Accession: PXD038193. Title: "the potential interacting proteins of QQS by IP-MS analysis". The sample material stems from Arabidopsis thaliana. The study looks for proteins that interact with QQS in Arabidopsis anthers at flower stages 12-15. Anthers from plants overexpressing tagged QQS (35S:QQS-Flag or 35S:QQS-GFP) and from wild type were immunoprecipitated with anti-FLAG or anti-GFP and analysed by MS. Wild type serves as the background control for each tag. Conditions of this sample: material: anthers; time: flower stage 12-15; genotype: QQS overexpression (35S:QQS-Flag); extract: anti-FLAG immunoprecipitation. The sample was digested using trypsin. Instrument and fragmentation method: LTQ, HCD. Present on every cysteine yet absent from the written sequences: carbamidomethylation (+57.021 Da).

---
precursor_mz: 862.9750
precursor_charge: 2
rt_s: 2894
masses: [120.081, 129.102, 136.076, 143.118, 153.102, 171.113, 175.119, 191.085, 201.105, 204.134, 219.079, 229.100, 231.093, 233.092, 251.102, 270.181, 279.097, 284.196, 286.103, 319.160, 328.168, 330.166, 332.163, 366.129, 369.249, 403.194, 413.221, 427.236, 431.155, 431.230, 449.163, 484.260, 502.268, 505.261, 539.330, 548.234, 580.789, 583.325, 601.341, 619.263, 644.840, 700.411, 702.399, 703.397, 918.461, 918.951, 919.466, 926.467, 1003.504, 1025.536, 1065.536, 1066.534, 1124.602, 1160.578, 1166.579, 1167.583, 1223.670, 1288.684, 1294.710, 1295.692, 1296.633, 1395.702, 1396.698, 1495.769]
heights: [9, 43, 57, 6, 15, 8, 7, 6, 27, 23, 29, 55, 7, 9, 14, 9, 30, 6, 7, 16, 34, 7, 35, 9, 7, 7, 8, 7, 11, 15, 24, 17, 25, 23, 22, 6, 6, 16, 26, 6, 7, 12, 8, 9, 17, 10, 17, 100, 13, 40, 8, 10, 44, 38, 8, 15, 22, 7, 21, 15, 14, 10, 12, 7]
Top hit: SMLVAVVVPNPETVNR
How sure: 99%
Not ruled out: none
Modified residues: none
Molecular formula: C75H129N21O23S
Cleavages seen: 8 of 15
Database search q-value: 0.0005
Measured neutral mass: 1723.935 Da
Assignments: y1+ 175.12, a2+ 191.09, b2+ 219.08, internal VAV 270.18, internal LVA 284.20, internal ETV 330.17, b3+ 332.16, internal VAVV 369.25, b4-H2O+ 413.22, b4+ 431.23, b5-H2O+ 484.26, b5+ 502.27, b6-H2O+ 583.33, b6+ 601.34, b7+ 700.41, y8+ 926.47, y9+ 1025.54, y10+ 1124.60, y11+ 1223.67, y12+ 1294.71
Another precursor seems to contribute: YDSTLGIFDADVKPSGETAISVDGK (3+, m/z 862.43): y2+ 204.13, b2+ 279.10, y3+ 319.16, b3+ 366.13, y5+ 505.26, y9+ 919.47, y12+ 1160.58